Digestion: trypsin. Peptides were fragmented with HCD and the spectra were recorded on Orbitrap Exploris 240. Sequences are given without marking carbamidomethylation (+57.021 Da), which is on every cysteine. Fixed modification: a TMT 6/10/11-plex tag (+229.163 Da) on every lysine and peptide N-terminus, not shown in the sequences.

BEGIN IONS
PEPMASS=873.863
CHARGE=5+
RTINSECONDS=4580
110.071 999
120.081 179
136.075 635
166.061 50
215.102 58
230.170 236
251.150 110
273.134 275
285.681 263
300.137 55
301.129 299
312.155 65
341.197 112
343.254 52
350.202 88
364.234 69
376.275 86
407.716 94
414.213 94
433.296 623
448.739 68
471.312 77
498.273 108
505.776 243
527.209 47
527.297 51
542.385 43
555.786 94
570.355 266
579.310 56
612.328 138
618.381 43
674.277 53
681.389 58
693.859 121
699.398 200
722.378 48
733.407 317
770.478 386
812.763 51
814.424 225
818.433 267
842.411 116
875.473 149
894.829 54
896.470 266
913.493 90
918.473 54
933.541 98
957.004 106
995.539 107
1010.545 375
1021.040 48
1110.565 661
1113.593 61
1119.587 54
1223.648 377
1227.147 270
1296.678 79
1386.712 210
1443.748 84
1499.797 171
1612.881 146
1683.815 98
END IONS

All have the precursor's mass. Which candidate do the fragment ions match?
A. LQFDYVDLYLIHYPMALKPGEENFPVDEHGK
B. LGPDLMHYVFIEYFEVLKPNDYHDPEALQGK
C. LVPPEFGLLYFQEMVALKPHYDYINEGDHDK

Option A: LQFDYVDLYLIHYPMALKPGEENFPVDEHGK. Matched b and y ions by option: 32 for A, 7 for B and 2 for C.

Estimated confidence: 0.99
Marked peaks: 110.071 -> immonium H, 120.081 -> immonium F, 136.075 -> immonium Y, 215.102 -> internal VD, 230.170 -> cleaved tag, 251.150 -> internal IH, 273.134 -> internal HY-CO, 285.681 -> y3++, 300.137 -> internal PMA, 301.129 -> internal HY, 312.155 -> internal PVD, 341.197 -> y4-H2O++, 343.254 -> b1, 350.202 -> y4++, 364.234 -> internal LIH, 376.275 -> y1, 407.716 -> y5++, 414.213 -> internal IHY, 433.296 -> y2, 448.739 -> y6-NH3++, 471.312 -> b2, 505.776 -> y7++, 527.209 -> internal PGEEN, 527.297 -> internal YLIH, 542.385 -> internal ALK, 570.355 -> y3, 579.310 -> y8++, 618.381 -> b3, 674.277 -> internal PGEENF, 681.389 -> y4-H2O, 699.398 -> y4, 733.407 -> b4, 770.478 -> internal PMALK, 814.424 -> y5, 818.433 -> y18+++, 842.411 -> y13++, 875.473 -> b12++, 894.829 -> b18+++, 896.470 -> b5, 913.493 -> y6, 918.473 -> y20+++, 957.004 -> b13++, 995.539 -> b6, 1010.545 -> y7, 1021.040 -> y14++, 1110.565 -> b7, 1223.648 -> b8, 1227.147 -> y18++, 1386.712 -> b9, 1499.797 -> b10, 1612.881 -> b11, 1683.815 -> y13